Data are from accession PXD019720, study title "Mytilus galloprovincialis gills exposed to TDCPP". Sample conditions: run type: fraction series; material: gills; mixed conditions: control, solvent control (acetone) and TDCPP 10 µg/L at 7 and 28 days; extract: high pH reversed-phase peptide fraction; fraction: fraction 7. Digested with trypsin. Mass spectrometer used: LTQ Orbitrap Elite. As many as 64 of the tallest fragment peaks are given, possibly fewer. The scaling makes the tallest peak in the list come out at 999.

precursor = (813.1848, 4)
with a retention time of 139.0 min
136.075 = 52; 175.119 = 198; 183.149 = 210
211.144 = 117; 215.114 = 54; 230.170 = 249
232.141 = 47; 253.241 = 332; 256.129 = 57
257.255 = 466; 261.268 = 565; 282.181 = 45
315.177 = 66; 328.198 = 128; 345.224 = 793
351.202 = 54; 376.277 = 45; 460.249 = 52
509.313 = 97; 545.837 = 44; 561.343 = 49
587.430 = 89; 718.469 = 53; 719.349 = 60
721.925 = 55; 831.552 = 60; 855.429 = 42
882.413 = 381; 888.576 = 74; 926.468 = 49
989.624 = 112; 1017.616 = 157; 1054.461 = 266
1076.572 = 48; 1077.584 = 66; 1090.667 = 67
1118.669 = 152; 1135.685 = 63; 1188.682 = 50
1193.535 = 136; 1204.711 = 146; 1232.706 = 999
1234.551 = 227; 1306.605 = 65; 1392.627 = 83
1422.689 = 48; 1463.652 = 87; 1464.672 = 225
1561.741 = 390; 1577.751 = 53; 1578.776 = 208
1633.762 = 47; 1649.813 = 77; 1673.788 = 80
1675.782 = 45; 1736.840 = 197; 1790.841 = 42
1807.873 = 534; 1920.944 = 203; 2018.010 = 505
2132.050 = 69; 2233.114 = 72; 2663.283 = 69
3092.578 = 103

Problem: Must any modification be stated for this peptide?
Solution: Yes, namely a TMT 6/10/11-plex tag on K7 and carbamidomethylation on C23.

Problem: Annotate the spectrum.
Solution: 1232.706 b9; 345.224 y3; 1807.873 y17; 2018.010 y19; 1561.741 y14-NH3; 882.413 y7; 1054.461 y9; 230.170 cleaved tag; 1464.672 y13-NH3; 183.149 int PL-CO; 1578.776 y14; 1920.944 y18; 175.119 y1; 1736.840 y16; 1017.616 b7; 1118.669 b8; 1193.535 y10-NH3; 328.198 y3-NH3; 211.144 int PL; 509.313 b7++; 1649.813 y15; 2233.114 y21; 2132.050 y20; 1306.605 y11-NH3; 719.349 y6; 256.129 int SAP; 721.925 b11++; 215.114 y2-NH3; 460.249 y4; 136.075 Imm-Y; 232.141 y2; 282.181 int PLA; 1790.841 y17-NH3

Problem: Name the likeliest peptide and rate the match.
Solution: TFVNVVK[TMT6plex]TNPLASAPGTIRGDYC[Carbamidomethyl]VDLGR, 0.99

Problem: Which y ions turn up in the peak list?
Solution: y1, y2, y3, y4, y6, y7, y9, y14, y15, y16, y17, y18, y19, y20 and y21.

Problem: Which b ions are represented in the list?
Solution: b7, b8, b9 and b11.